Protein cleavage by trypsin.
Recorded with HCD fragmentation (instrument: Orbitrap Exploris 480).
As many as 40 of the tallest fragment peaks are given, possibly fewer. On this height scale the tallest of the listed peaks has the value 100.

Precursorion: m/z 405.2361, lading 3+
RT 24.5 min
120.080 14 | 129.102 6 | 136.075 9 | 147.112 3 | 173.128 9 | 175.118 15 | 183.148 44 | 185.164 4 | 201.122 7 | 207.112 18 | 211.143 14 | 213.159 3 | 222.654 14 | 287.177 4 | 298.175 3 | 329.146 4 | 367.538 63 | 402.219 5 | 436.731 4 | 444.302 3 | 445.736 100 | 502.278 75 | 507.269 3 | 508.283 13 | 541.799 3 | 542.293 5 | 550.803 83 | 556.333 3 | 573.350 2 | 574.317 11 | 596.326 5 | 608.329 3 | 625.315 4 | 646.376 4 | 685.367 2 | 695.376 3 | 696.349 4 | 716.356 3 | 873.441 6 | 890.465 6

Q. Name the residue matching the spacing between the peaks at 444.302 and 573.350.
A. The spacing comes out at 129.048. That corresponds to glutamate (E), residue mass 129.043.

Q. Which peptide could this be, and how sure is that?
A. IPISTEEIRR
Confidence: 99%

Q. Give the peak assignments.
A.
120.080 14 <none> | 129.102 6 <none> | 136.075 9 <none> | 147.112 3 <none> | 173.128 9 <int. IS-CO> | 175.118 15 <y(1)> | 183.148 44 <a(2)> | 185.164 4 <none> | 201.122 7 <int. IS> | 207.112 18 <none> | 211.143 14 <b(2)> | 213.159 3 <none> | 222.654 14 <y(3)++> | 287.177 4 <y(4)++> | 298.175 3 <int. PIS> | 329.146 4 <none> | 367.538 63 <y(9)+++> | 402.219 5 <y(6)++> | 436.731 4 <y(7)-H2O++> | 444.302 3 <y(3)> | 445.736 100 <y(7)++> | 502.278 75 <y(8)++> | 507.269 3 <none> | 508.283 13 <none> | 541.799 3 <y(9)-H2O++> | 542.293 5 <y(9)-NH3++> | 550.803 83 <y(9)++> | 556.333 3 <none> | 573.350 2 <y(4)> | 574.317 11 <none> | 596.326 5 <none> | 608.329 3 <none> | 625.315 4 <none> | 646.376 4 <none> | 685.367 2 <none> | 695.376 3 <none> | 696.349 4 <none> | 716.356 3 <none> | 873.441 6 <y(7)-NH3> | 890.465 6 <y(7)>